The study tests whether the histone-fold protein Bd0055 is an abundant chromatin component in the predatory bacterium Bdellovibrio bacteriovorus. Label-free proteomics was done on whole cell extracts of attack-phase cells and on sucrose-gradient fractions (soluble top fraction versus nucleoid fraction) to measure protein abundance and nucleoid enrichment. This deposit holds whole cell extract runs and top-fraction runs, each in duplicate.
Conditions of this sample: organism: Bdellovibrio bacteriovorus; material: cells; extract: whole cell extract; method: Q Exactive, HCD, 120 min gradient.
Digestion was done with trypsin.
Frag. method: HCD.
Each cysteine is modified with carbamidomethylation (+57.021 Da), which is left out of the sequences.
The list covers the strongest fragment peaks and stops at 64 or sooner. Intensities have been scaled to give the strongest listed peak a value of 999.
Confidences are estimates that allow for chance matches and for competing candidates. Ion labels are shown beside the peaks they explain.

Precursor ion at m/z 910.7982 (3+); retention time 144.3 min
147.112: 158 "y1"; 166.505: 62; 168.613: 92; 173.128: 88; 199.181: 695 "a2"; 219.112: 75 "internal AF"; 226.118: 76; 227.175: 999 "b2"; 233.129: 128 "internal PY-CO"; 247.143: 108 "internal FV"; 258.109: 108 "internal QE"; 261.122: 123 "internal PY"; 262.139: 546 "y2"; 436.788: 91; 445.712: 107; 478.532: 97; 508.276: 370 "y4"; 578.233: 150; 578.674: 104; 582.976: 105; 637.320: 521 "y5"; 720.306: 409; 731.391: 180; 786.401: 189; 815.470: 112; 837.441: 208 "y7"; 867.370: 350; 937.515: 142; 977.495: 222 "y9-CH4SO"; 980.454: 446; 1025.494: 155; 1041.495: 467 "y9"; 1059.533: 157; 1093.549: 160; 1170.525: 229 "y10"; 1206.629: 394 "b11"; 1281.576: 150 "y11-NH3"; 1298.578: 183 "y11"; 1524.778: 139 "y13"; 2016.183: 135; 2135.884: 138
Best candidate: LLLPYMGEAAFLLQEGM(ox)SIEFVDK
Posterior probability: 0.90
Mods: oxidation on M17
Monoisotopic mass: 2729.3696 Da
Explained intensity: 62%
Source protein: enoyl-CoA hydratase (B9G79_09875, A0A1Z3N8R3)
Neutral mass: 2729.373 Da
Order not fixed by the main ion series: L3-F11, G16-M17, S18-I19, F21-V22